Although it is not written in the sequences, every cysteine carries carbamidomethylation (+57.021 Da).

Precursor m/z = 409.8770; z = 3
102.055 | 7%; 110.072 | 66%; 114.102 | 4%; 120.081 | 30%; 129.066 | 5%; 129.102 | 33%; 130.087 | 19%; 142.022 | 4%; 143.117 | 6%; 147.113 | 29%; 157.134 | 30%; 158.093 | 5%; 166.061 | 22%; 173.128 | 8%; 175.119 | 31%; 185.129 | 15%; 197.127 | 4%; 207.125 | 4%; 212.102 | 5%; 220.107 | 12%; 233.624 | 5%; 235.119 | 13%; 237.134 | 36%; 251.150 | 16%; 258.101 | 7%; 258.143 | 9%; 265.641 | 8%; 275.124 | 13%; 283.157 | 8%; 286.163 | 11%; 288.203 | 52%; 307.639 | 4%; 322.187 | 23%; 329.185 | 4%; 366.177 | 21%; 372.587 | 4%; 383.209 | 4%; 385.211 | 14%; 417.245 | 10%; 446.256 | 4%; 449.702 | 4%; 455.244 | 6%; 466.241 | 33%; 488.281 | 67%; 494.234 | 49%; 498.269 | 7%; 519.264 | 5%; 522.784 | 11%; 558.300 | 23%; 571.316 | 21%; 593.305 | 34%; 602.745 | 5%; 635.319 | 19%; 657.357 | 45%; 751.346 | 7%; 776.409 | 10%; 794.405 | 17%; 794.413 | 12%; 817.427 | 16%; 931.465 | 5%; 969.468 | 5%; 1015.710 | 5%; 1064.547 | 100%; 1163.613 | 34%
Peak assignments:
imm E 102.055
imm H 110.072
y1-NH3 158.093
y1 175.119
b2 237.134
y2 288.203
b3 366.177
y3 417.245
a4 466.241
y4 488.281
b4 494.234
y5-CH4SO 571.316
b5 593.305
y5 635.319
y9-CH4SO 1064.547
Possible identities:
#1 VHEQVM[Oxidation]AEIR, probability 99%
Molecular formula: C51H86N16O17S | Theoretical neutral mass: 1226.6078 Da | Error: +1.1 ppm | Bonds covered: 8 of 9 | From protein: Myosin-9 isoform X1 (myh9b, A0AC58J082) | Organism: Danio rerio | Observed mass: 1226.609 Da

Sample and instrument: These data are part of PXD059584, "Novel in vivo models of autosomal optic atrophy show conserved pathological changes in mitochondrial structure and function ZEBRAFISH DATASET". Sampled organism(s): Danio rerio. The study tests how loss of Opa1, the gene behind autosomal optic atrophy, affects mitochondrial proteins in vivo, using zebrafish opa1 crispant larvae. Heads of opa1 crispant and buffer-injected control larvae at about 123 hours post fertilisation were compared by label-free proteomics. The proteins had been digested by trypsin. Acquisition was done on Q Exactive. Where isotope peaks gave a fragment's charge, it was converted to its singly charged m/z.